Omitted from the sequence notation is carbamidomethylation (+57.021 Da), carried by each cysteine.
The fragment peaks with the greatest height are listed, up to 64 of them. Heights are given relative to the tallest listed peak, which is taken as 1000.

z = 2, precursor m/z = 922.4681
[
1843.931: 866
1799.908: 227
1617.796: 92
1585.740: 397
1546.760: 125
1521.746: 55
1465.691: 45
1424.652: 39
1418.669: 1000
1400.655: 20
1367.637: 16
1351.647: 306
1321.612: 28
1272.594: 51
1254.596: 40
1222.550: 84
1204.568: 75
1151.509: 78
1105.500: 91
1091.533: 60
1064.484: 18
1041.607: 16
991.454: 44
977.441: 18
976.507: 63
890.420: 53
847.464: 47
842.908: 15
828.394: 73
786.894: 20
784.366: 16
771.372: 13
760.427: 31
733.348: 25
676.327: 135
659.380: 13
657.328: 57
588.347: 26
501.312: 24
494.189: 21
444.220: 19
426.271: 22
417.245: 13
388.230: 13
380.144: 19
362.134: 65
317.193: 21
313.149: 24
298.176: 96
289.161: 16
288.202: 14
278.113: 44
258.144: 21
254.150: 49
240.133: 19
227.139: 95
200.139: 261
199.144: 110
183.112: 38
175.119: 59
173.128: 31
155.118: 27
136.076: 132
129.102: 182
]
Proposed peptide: (+26)-TVAKPVASSSPWYGPDR
How sure: 85%
PTMs: an acetaldehyde adduct on the N-terminus; Calculated mass: 1842.9264 Da; Precursor mass error: -2.6 ppm; Bonds covered: 11 of 16
Peak annotations:
m/z 136.076: imm(Y)
m/z 175.119: y1
m/z 199.144: a2
m/z 227.139: b2
m/z 240.133: VAS-H2O internal
m/z 258.144: VAS internal
m/z 298.176: b3
m/z 426.271: b4
m/z 444.220: y4
m/z 890.420: y7
m/z 977.441: y8
m/z 1064.484: y9
m/z 1151.509: y10
m/z 1222.550: y11
m/z 1321.612: y12
m/z 1400.655: y13-H2O
m/z 1418.669: y13
m/z 1546.760: y14
m/z 1617.796: y15
m/z 1843.931: precursor

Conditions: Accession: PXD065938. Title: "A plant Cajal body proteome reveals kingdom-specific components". The biological source of the sample is Nicotiana benthamiana. The study isolates plant Cajal bodies from Nicotiana benthamiana leaves by fluorescence-activated nuclei and particle sorting of coilin-GFP-labelled particles and profiles them by label-free proteomics against nuclear input and negative-control samples. TurboID proximity labelling with Cajal body proteins as baits, against free TurboID, complements the isolated proteome. The deposited runs are search-engine peak list partitions, each pooling spectra from all samples of one experiment. Recorded for this sample: material: leaf nuclear fractions and isolated Cajal bodies; extract: fluorescence-activated sorted nuclei and particles, crosslink reversed; method: label-free, Orbitrap Exploris 480, top20 HCD; pooled peak list. The protease used was trypsin. Note that fragments of known charge are reported as if singly charged.